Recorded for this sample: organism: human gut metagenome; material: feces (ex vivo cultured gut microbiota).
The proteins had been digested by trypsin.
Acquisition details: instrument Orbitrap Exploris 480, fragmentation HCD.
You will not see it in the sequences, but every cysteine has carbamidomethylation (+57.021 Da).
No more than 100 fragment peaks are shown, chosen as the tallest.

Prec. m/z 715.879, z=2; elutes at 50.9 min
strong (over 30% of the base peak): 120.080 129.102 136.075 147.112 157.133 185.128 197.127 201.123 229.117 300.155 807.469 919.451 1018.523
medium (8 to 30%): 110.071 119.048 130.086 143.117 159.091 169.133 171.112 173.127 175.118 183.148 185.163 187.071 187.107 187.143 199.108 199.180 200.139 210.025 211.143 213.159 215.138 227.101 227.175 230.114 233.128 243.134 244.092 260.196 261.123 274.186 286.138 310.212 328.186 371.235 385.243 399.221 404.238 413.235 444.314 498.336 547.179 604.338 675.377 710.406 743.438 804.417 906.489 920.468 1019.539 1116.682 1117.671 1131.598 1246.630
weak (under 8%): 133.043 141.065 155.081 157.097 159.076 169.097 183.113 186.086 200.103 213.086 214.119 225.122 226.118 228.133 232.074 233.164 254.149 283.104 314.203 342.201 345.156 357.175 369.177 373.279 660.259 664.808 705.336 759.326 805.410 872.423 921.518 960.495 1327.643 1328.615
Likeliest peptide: AIDLVDEACALIK (99%)
Modified residues: only the fixed ones
Formula: C62H107N15O21S
Monoisotopic mass: 1429.7487 Da
Intensity explained: 32%
Bond coverage: 11 of 12
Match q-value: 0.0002
Neutral mass: 1429.743 Da
Residues the ladder does not order: A1-I2
Fragment annotation:
ion	m/z
y(1)-H2O	129.102
y(1)-NH3	130.086
imm(C(cam))	133.043
y(1)	147.112
a(2)	157.133
b(2)	185.128
y(2)	260.196
b(3)	300.155
int. DLV	328.186
int. IDL	342.201
int. CAL	345.156
y(3)	373.279
a(4)	385.243
b(4)	413.235
y(4)	444.314
y(5)	604.338
y(6)	675.377
y(7)	804.417
y(8)	919.451
y(9)	1018.523
y(10)	1131.598
y(11)	1246.630